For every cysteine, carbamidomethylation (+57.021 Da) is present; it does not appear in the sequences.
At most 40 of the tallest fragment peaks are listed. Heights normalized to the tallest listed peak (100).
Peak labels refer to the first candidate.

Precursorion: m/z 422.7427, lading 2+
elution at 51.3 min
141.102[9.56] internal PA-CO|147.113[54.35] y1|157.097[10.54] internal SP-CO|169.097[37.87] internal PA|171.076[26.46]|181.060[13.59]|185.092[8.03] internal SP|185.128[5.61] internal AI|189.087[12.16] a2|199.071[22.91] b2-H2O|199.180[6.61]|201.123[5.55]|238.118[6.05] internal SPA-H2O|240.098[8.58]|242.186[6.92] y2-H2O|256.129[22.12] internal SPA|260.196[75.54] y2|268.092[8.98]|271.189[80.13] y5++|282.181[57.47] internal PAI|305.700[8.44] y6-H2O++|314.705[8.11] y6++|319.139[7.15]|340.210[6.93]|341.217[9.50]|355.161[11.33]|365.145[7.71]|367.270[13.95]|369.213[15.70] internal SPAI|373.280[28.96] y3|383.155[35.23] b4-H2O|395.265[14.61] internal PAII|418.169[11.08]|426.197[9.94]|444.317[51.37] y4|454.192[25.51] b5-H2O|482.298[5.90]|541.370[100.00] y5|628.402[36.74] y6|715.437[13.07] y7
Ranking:
#1 ESSPAIIK, probability 99%
Monoisotopic mass: 843.4702 Da
Share of listed intensity explained: 83%
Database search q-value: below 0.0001
Residues whose order the peaks leave open: none

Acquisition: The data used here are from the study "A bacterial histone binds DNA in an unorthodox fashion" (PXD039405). The sample: organism: Bdellovibrio bacteriovorus; material: cells; extract: whole cell extract; method: Q Exactive, HCD, 120 min gradient. Proteolysis was carried out with trypsin. Fragmentation method: HCD.